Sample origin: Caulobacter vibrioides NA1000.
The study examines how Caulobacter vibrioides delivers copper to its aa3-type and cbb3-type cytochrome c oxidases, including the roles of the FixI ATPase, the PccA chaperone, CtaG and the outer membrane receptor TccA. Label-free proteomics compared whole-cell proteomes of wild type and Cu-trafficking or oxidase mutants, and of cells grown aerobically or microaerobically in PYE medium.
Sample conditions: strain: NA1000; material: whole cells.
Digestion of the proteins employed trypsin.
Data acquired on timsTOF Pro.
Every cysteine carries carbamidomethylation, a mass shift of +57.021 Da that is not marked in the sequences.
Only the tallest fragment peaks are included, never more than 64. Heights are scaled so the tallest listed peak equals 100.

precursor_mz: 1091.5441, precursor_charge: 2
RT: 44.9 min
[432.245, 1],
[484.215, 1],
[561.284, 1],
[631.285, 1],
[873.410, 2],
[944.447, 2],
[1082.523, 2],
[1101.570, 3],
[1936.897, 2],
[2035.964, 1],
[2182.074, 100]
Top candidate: PWEAFLEAHPVGSTVEGEVK
P(correct): 0.90
Alternative assignments: none
PTMs: none; Precursor error: -0.3 ppm; Explained intensity: 100%; Bonds covered: 9 of 19; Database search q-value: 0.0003; Protein's organism: Caulobacter vibrioides; Specificity: one end was not made by the enzyme
Peak assignments:
432.245  y(4)
484.215  b(4)
561.284  y(5)
631.285  b(5)
873.410  b(7)
944.447  b(8)
1082.523  precursor-18^2+
1101.570  y(11)
1936.897  b(18)
2035.964  b(19)
2182.074  precursor